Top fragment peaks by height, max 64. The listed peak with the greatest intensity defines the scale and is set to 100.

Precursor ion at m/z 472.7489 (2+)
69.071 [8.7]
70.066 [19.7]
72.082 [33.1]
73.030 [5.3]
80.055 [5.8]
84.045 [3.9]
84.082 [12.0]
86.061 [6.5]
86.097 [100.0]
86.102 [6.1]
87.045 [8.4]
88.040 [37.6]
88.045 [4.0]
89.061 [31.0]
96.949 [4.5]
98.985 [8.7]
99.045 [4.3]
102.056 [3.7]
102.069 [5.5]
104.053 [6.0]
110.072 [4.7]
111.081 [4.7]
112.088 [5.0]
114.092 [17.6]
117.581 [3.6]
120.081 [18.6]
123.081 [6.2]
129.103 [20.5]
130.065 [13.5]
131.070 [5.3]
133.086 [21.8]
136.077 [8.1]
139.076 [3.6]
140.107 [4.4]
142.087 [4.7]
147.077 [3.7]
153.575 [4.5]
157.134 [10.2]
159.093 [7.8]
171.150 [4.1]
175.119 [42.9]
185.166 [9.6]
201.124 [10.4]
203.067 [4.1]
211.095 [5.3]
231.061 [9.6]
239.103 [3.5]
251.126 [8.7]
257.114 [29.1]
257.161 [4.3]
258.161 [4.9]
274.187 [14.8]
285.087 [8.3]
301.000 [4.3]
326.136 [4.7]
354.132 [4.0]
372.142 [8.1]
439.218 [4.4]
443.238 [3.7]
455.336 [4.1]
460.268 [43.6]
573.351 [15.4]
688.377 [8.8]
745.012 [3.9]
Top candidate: [Formyl]-IDDIWVR
How sure: very likely
Elemental formula: C43H65N11O13 | Calculated mass: 943.4763 Da | Protein's organism: Nitrospira moscoviensis | Order not fixed by the main ion series: none
Identified fragments:
175.119 → y1
274.187 → y2
460.268 → y3
573.351 → y4
688.377 → y5
142.087 → b1
257.114 → b2
372.142 → b3
257.161 → y2-17
443.238 → y3-17
239.103 → b2-18
354.132 → b3-18
114.092 → a1
203.067 → internal DD-28
231.061 → internal DD
72.082 → imm. V
86.097 → imm. L/I
88.040 → imm. D
112.088 → imm. R-17
159.093 → imm. W

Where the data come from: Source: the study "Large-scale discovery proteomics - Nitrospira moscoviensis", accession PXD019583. Source species: Nitrospira moscoviensis. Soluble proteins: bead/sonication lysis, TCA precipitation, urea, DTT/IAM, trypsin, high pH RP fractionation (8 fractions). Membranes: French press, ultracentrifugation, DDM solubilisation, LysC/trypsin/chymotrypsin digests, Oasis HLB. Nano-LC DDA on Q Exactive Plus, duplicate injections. Recorded for this sample: strain: M-1; genome: NZ_CP011801.1; material: cells; medium: NOB mineral salts medium with nitrite; setting: membrane bioreactor, steady state; extract: membrane protein fraction (DDM solubilised). Protein cleavage by trypsin.